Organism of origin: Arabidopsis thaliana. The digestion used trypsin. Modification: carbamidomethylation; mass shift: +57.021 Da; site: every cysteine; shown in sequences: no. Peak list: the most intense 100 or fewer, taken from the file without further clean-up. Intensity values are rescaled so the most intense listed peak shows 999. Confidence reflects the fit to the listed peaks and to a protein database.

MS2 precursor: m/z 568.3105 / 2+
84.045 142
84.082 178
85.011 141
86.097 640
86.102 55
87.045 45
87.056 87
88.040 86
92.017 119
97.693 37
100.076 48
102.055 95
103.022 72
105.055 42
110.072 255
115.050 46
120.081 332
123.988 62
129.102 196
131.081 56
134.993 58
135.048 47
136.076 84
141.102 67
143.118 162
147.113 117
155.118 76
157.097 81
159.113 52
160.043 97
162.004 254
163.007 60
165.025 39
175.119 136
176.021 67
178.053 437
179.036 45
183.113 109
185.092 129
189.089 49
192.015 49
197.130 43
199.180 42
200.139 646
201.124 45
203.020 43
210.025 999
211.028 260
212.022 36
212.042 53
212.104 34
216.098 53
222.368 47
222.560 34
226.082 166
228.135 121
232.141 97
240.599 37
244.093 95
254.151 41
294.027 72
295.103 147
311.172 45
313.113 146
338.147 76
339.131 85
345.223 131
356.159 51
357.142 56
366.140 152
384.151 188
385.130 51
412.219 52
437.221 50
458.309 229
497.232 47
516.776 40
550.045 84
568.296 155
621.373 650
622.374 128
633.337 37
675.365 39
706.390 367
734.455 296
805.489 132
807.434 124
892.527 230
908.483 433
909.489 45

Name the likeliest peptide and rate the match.
ENSAIYILGR
Match confidence: firm
Other possibilities: none

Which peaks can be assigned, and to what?
immonium E-H2O 84.045; immonium L/I 86.097; immonium N 87.056; a1 102.055; immonium Y 136.076; y1 175.119; a2 216.098; b2-H2O 226.082; y2 232.141; b2 244.093; b3-H2O 313.113; y3 345.223; b4-H2O 384.151; y4 458.309; b5-H2O 497.232; y5 621.373; y5 iso1 622.374; y6 734.455; y7 805.489; y8 892.527